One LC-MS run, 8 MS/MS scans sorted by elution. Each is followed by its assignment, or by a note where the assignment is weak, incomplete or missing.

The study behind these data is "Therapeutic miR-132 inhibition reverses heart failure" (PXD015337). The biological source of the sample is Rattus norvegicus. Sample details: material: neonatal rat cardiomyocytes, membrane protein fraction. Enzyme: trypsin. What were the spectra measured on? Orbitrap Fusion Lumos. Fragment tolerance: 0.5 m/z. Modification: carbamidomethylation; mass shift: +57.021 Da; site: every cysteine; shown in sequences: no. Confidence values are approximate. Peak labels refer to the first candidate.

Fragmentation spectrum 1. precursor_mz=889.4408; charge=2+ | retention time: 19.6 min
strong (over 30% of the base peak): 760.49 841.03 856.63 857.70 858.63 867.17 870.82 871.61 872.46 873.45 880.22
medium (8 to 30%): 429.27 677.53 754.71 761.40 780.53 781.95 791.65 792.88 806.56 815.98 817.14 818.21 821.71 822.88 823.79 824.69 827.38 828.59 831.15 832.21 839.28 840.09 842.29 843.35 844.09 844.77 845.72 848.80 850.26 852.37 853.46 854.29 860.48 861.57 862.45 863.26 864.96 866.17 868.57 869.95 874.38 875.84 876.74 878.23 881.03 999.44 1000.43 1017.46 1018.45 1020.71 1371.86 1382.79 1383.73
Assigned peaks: {"806.56": "y6", "1020.71": "y8", "842.29": "b9-NH3", "880.22": "p-H2O++"}
Possible identities: {"AASAEEQATIERNPYK": "75%", "another sequence or form": "25%"}

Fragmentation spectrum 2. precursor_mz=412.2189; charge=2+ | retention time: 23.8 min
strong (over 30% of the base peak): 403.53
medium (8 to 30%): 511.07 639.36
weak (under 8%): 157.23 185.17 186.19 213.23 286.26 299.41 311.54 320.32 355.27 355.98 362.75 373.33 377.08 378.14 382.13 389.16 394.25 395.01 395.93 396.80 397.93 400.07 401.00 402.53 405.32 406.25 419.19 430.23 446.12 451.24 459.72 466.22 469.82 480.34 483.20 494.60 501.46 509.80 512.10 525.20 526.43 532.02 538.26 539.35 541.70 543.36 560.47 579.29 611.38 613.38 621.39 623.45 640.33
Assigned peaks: {"538.26": "y4", "639.36": "y5", "320.32": "y5++", "185.17": "b2", "403.53": "p-H2O++", "539.35": "y4 isotope", "640.33": "y5 isotope"}
Possible identities: {"ALTSFER": "45%", "another sequence or form": "55%"}

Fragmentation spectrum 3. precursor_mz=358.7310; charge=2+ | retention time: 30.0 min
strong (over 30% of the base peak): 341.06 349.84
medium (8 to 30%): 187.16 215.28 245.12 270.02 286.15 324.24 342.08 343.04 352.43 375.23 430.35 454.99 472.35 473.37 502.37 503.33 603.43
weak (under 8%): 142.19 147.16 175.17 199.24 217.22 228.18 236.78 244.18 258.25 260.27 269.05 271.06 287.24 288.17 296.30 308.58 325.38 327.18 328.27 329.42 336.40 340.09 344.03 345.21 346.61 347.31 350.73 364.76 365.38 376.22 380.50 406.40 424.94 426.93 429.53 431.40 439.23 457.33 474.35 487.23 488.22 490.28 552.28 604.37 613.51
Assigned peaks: no assignments
Possible identities: no reliable match

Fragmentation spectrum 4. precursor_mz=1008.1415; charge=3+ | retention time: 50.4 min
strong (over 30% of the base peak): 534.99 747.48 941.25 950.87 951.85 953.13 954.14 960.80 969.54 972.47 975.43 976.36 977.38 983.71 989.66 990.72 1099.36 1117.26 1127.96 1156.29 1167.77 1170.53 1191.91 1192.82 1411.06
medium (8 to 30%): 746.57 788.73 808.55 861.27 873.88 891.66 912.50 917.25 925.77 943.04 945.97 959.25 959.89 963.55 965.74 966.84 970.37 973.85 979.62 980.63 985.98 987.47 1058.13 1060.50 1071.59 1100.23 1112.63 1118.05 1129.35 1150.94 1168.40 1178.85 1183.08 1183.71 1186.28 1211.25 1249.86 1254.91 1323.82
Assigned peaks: {"912.50": "y7", "969.54": "y8", "534.99": "y9++", "1183.71": "y10", "1167.77": "y20++", "1211.25": "y21++", "1254.91": "y22++", "975.43": "y26+++", "1323.82": "b24++", "1099.36": "y19++ or b21++"}
Possible identities: {"VASEQSSHPTCTVGVWIDVGSRYETEK": "70%", "another sequence or form": "30%"}

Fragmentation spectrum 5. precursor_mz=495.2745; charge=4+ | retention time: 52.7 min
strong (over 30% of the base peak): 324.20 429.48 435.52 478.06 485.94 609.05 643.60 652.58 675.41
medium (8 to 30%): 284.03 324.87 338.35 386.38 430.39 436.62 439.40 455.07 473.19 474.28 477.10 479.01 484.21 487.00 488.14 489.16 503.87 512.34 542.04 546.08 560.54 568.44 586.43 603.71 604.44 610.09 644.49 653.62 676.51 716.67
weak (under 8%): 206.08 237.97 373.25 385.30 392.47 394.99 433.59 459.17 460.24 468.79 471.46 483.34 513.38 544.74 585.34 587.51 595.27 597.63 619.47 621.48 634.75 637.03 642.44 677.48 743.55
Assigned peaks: {"439.40": "y7++", "503.87": "y8++", "560.54": "y9++", "603.71": "y10++", "652.58": "y11++", "435.52": "y11+++", "512.34": "b4", "675.41": "b5", "338.35": "b5++", "478.06": "b8-H2O++", "643.60": "b11++ or y11-H2O++", "513.38": "b4 isotope", "676.51": "b5 isotope"}
Possible identities: {"LRELYPSLEGQLKEFR": "85%", "another sequence or form": "15%"}
Modifications: none
Stretches of unproven order: L1-L4, G10-R16

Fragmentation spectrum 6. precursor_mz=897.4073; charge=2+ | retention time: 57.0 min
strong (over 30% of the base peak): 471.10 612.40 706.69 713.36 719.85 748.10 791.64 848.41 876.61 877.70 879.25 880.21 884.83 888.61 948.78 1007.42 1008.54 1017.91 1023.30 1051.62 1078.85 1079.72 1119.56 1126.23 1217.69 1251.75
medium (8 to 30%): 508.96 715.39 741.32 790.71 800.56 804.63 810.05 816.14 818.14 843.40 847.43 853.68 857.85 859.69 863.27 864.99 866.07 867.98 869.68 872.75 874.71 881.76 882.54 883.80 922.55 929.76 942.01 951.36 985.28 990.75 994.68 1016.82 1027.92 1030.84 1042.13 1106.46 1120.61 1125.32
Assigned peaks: {"612.40": "y4", "713.36": "y5", "876.61": "y6", "1007.42": "y7", "1106.46": "y8", "748.10": "y12++", "804.63": "y13++", "888.61": "p-H2O++", "1008.54": "y7 isotope"}
Possible identities: {"WLSGDEVMYTHWNR": "99%"}
Modifications: none
Organism: Rattus norvegicus
Stretches of unproven order: S3-E6, H11-R14

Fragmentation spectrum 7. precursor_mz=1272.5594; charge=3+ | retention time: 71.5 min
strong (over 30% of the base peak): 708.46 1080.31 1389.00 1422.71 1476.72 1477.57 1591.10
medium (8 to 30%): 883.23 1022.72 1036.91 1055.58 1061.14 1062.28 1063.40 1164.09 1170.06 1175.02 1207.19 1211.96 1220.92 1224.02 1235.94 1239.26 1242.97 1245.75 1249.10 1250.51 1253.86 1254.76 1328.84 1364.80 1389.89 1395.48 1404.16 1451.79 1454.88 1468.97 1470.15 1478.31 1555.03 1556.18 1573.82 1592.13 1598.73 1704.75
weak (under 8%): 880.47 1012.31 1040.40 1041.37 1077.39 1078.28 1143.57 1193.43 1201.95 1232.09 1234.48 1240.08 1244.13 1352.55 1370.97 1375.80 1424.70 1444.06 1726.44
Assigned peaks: {"708.46": "y7", "1036.91": "y21++", "1080.31": "y22++", "1389.00": "y27++", "1591.10": "y30++", "1061.14": "y30+++", "1040.40": "b8", "1395.48": "b11", "1555.03": "b28++", "1012.31": "a8", "1468.97": "y28++ or b26++"}
Possible identities: {"EGECCPFCPEEYVSPDAEVIGVEGPKGDPGPQGPR": "60%", "another sequence or form": "40%"}

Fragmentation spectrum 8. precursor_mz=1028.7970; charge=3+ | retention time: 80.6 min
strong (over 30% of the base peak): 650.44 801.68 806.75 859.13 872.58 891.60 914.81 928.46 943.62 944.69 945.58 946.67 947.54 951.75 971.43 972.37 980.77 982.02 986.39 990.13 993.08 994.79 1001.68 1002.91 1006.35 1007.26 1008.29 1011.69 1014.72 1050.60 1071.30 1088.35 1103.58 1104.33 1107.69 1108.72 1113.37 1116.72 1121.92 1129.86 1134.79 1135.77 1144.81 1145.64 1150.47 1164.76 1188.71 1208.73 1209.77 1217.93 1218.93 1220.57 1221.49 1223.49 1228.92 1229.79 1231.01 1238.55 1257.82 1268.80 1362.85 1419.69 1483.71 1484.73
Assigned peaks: {"650.44": "y5", "944.69": "y7", "1107.69": "y8", "1208.73": "y9", "1483.71": "y11", "872.58": "b9", "801.68": "b16++", "859.13": "b17++", "1071.30": "b20++", "1144.81": "b21++", "1268.80": "b23++", "945.58": "y7 isotope", "1108.72": "y8 isotope", "1209.77": "y9 isotope", "1484.73": "y11 isotope"}
Possible identities: {"TAGQDGRGEPVFTGEVDCTYFFTWDTK": "90%"}
Modifications: only the fixed ones
Organism: Rattus norvegicus
Stretches of unproven order: T1-E9, P10-V16, W24-K27